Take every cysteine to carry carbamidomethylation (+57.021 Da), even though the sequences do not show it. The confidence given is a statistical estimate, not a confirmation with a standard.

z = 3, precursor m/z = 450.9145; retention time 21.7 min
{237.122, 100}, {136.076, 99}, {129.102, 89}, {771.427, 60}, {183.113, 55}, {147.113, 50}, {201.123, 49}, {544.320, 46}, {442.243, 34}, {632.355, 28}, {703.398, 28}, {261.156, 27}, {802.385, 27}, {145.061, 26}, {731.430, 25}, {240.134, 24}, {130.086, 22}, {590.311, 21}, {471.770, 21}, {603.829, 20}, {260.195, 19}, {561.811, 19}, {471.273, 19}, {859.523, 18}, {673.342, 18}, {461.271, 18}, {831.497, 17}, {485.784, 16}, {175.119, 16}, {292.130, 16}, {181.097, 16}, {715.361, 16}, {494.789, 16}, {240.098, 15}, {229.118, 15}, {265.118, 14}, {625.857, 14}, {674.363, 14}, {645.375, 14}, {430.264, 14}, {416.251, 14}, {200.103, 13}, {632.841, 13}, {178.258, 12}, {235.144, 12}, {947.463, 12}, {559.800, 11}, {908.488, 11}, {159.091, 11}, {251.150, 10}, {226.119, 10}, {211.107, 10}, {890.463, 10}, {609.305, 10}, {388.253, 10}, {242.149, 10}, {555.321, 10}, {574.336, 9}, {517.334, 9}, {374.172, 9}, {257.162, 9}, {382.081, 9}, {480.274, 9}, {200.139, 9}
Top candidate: EVYQKIETVNK
How sure: firm
Next best: n/a
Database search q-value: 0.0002; Protein match: Cytoplasmic aconitate hydratase (Aco1, P28271); Location: 611-621; Protein's organism: Mus musculus; Order not fixed by the main ion series: E1-V2, T8-V9
Peak annotations:
129.10,y1-H2O
130.09,y1-NH3
136.08,imm(Y)
147.11,y1
201.12,a2
211.11,b2-H2O
229.12,b2
261.16,y2
374.17,b3-H2O
416.25,y7++
461.27,y4
471.27,y8-H2O++
471.77,y8-NH3++
480.27,y8++
561.81,y9++
590.31,y5
703.40,y6
831.50,y7
890.46,b7

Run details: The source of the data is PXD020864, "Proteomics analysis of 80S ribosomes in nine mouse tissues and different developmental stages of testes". Sampled organism(s): Mus musculus. The sample: material: liver; time: adult; extract: 80S ribosome (monosome) proteins. The protease here was trypsin. Acquisition details: instrument Orbitrap Fusion Lumos, fragmentation HCD.